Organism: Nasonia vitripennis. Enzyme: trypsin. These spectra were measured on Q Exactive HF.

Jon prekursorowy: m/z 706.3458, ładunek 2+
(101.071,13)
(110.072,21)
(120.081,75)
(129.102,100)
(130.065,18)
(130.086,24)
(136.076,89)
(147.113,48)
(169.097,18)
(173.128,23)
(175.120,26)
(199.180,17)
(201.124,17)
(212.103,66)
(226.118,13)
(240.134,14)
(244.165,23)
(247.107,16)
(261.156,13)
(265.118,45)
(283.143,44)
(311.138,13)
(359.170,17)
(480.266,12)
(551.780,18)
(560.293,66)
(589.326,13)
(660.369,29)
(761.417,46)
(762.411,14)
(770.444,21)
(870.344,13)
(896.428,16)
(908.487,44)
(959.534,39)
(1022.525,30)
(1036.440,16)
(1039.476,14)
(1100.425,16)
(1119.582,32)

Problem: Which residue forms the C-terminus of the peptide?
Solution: It is lysine (K).

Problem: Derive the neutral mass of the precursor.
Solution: Applying (m/z − 1.00728) × 2 yields 1410.677 Da.

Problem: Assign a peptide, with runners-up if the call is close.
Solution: EYPNFTANSGAIK
Est. probability: 99%
Other candidates: -

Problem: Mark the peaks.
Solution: 120.081 immonium F, 129.102 y1-H2O, 130.086 y1-NH3, 136.076 immonium Y, 147.113 y1, 212.103 int PN, 265.118 a2, 359.170 int PNF, 551.780 y11-NH3++, 560.293 y11++, 589.326 y6, 660.369 y7, 761.417 y8, 908.487 y9, 1022.525 y10, 1119.582 y11

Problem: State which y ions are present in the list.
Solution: y1, y6, y7, y8, y9, y10 and y11.

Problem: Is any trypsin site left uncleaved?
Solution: None present.

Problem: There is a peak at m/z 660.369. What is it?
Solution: m/z 660.369 = y7; the last 7 residues (ANSGAIK), charge 1+.